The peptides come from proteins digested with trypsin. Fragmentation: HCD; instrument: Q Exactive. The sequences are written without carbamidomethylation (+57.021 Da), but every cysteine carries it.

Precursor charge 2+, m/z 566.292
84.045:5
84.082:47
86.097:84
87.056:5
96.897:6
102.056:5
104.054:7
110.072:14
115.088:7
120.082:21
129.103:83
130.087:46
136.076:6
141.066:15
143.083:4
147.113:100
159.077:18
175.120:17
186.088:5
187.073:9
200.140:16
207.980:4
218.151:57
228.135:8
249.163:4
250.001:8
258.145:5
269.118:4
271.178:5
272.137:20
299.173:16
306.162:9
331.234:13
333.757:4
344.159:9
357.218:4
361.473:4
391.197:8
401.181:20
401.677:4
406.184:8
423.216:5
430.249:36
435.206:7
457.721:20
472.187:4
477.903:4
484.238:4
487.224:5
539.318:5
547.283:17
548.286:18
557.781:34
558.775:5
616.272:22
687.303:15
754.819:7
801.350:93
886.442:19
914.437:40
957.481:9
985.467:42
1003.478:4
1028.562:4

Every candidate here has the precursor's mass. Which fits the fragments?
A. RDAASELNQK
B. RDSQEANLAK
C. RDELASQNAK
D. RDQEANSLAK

B, that is, RDSQEANLAK. Matching b and y ions: 3 for A, 13 for B, 8 for C and 9 for D.

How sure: 99%
Assignments:
immonium E-H2O	84.045
immonium K-NH3	84.082
immonium L/I	86.097
immonium N	87.056
immonium E	102.056
y_1-H2O	129.103
y_1-NH3	130.087
y_1	147.113
internal AN	186.088
y_2-H2O	200.140
y_2	218.151
internal NL	228.135
b_2	272.137
internal ANL	299.173
y_3	331.234
b_6(2+)	344.159
b_7(2+)	401.181
b_8(2+)	457.721
b_9-H2O(2+)	484.238
b_4	487.224
precursor-NH3(2+)	557.781
b_5	616.272
b_6	687.303
b_7	801.350
a_8	886.442
b_8	914.437
y_9-H2O	957.481
b_9	985.467